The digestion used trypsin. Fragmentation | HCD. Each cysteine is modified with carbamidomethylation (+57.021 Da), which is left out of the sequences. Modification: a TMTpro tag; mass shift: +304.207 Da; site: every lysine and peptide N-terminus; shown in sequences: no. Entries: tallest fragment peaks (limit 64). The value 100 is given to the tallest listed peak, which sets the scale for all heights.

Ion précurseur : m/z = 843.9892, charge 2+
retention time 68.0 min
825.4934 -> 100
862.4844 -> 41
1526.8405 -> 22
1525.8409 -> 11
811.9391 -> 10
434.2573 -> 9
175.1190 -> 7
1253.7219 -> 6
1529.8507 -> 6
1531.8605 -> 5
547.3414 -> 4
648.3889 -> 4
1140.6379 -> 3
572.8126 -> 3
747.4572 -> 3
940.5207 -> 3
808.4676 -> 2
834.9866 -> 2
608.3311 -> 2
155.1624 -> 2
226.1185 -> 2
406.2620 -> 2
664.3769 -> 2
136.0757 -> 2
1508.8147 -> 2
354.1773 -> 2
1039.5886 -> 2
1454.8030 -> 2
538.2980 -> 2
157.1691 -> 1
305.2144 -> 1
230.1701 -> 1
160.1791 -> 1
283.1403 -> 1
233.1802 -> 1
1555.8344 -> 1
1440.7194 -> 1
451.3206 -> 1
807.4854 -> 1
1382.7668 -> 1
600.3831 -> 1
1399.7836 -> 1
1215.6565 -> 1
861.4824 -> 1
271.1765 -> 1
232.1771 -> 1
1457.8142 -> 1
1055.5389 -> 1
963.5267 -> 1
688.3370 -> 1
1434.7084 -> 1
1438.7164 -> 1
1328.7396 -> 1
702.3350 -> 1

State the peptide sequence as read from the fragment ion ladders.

Precursor: m/z 843.9892; charge: 2+; neutral mass: 1685.964 Da.

y ions: C-terminus first, starting mass water plus a proton (19.018):
y1 175.1190: +156.1012 = R
y ion 600.3831: +425.2641 = a gap, not read here
y ion 825.4934: +225.1103 = a gap consistent with P + Q
y ion 940.5207: +115.0273 = D
y ion 1039.5886: +99.0679 = V
y ion 1140.6379: +101.0493 = T
y ion 1253.7219: +113.0840 = L/I
Gap between the last y ion and the whole peptide (MH+): 433.25 = E with the terminal +304.21

The b-ion series, read from the N-terminus, with a start of 1.007 (one proton):
b1 434.2573: +433.2500 = E with the terminal +304.21
b2 547.3414: +113.0841 = L/I
b3 648.3889: +101.0475 = T
b4 747.4572: +99.0683 = V
b5 862.4844: +115.0272 = D
b ion 1215.6565: +353.1721 = a gap, not read here
b ion 1328.7396: +113.0831 = L/I
b ion 1399.7836: +71.0440 = A
How far from the last b ion to MH+ minus water? 269.18 = a gap consistent with L/I + R

The complement of y 600.3831 lies 128.06 from b 1215.6565: a gap consistent with Q, or A + G
The complement of y 175.1190 lies 113.08 from b 1399.7836: L/I

That gives ELTVD(225.1103 Da)(128.06 Da)LALR; these steps do not settle the rest. Each L may be isoleucine.

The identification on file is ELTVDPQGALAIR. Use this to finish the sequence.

225.1103 Da is PQ, whose residues add up to 225.111.
128.06 Da is GA, whose residues add up to 128.059.
Whole peptide: calculated 1685.964 Da, measured 1685.964.

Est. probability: 99%
Peak identities:
* 175.1190 = y1
* 600.3831 = y6
* 825.4934 = y8
* 940.5207 = y9
* 1039.5886 = y10
* 1140.6379 = y11
* 1253.7219 = y12
* 434.2573 = b1
* 547.3414 = b2
* 648.3889 = b3
* 747.4572 = b4
* 862.4844 = b5
* 1215.6565 = b9
* 1328.7396 = b10
* 1399.7836 = b11
* 271.1765 = y2-NH3
* 808.4676 = y8-NH3
* 406.2620 = a1
* 834.9866 = parent-H2O^2
* 226.1185 = int PQ
* 283.1403 = int PQG
* 354.1773 = int PQGA
* 538.2980 = int PQGALA
* 305.2144 = whole tag